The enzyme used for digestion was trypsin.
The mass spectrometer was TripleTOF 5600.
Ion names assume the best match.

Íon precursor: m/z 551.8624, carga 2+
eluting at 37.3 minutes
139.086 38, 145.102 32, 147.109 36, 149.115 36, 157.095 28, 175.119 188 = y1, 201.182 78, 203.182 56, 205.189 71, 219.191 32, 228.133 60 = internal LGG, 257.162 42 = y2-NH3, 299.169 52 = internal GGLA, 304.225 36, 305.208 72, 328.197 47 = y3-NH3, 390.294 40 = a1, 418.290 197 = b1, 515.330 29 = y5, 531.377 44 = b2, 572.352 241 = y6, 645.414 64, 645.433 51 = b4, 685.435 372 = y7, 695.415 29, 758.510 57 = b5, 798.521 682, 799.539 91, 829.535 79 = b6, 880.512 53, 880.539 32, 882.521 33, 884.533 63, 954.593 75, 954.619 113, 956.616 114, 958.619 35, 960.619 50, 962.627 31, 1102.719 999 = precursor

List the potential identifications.
[iTRAQ8plex]-LLGGLAVR (0.99)